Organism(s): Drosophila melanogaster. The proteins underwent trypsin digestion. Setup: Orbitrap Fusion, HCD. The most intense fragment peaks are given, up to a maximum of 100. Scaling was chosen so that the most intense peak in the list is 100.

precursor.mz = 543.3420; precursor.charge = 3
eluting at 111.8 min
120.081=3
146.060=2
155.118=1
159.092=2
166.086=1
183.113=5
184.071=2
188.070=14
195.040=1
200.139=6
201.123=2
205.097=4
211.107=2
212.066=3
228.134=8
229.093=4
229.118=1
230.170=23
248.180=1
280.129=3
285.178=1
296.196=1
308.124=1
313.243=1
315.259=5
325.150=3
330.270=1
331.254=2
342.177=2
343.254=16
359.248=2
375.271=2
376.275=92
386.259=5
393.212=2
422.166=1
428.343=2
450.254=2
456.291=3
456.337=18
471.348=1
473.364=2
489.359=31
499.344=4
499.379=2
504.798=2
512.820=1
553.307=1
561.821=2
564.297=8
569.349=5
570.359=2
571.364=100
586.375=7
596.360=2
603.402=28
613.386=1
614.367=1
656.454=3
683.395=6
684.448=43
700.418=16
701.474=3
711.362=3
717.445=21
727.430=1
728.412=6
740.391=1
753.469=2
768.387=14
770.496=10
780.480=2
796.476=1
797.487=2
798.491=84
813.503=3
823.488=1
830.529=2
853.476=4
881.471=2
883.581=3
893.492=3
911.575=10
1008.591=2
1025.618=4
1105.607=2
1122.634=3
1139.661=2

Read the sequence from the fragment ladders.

Precursor neutral mass is 1627.004 Da (m/z 543.3420, charge state 3+).

Series: y; read from: C-terminus; start: water plus a proton (19.018):
y1 376.275: +357.257 = K(+229.16)
y2 489.359: +113.084 = L/I
y3 603.402: +114.043 = N
y4 717.445: +114.043 = N
y5 830.529: +113.084 = L/I
Taking the last y ion from MH+ leaves 797.48 = an unassigned stretch

b series (read from the N-terminus; start 1.007, a proton):
b1 343.254: +342.247 = L/I with the terminal +229.16
b2 456.337: +113.083 = L/I
b3 571.364: +115.027 = D
b4 684.448: +113.084 = L/I
b5 798.491: +114.043 = N
b6 911.575: +113.084 = L/I
b7 1025.618: +114.043 = N
b8 1139.661: +114.043 = N
Delta (MH+ - H2O - last b): 470.34 = possibly K(+229.16) + L/I (order not shown)

[TMT6plex]-LIDLNLNNIK[TMT6plex] matches; calculated mass 1627.007 Da. These steps cannot tell L from I.

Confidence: 99%
Peak identities: 200.139 [internal LN-CO], 201.123 [internal ID-CO], 228.134 [internal LN], 229.093 [internal NN], 229.118 [internal ID], 230.170 [tag ion], 315.259 [a1], 342.177 [internal NLN], 343.254 [b1], 359.248 [y1-NH3], 376.275 [y1], 428.343 [a2], 456.337 [b2], 471.348 [y2-H2O], 489.359 [y2], 571.364 [b3], 586.375 [y3-NH3], 603.402 [y3], 656.454 [a4], 684.448 [b4], 700.418 [y4-NH3], 717.445 [y4], 770.496 [a5], 780.480 [b5-H2O], 798.491 [b5], 813.503 [y5-NH3], 830.529 [y5], 883.581 [a6], 911.575 [b6], 1008.591 [b7-NH3], 1025.618 [b7], 1122.634 [b8-NH3], 1139.661 [b8]